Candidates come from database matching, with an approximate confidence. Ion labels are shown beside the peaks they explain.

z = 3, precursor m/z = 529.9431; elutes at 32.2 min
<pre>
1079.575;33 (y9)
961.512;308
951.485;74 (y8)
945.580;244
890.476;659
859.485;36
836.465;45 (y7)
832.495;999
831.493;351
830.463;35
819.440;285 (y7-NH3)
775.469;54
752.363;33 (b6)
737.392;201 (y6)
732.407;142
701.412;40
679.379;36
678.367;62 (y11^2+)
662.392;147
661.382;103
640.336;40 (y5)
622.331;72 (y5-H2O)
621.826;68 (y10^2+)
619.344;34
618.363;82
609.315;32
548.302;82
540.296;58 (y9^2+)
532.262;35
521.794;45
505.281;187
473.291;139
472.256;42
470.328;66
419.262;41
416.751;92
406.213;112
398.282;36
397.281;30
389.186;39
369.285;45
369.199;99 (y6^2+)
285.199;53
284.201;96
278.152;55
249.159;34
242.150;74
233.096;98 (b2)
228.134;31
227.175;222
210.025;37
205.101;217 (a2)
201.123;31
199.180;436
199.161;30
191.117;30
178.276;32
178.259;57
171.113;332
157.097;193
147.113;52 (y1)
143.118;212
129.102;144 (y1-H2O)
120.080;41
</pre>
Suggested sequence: TMIYKDVPENLHK
Estimated confidence: 99%
Mods: none; Error: -3.3 ppm; Matched intensity: 20%; Protein: Endoribonuclease LACTB2 (Lactb2, Q99KR3); Observed mass: 1586.807 Da; Stretches of unproven order: T1-M2, E9-H12
Probable co-eluting peptide: VAASNIVQMK [z=2] - b2 171.113, b3 242.150, y2 278.152, y3 406.213, y4 505.281, y5 618.363, y6 732.407, y8 890.476, y9 961.512

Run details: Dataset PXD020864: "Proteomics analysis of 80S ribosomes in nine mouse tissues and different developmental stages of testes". Sample: Mus musculus. Sample details: material: liver; time: adult; extract: 80S ribosome (monosome) proteins. The digesting enzyme was trypsin. How were the spectra acquired? On Orbitrap Fusion Lumos, using HCD.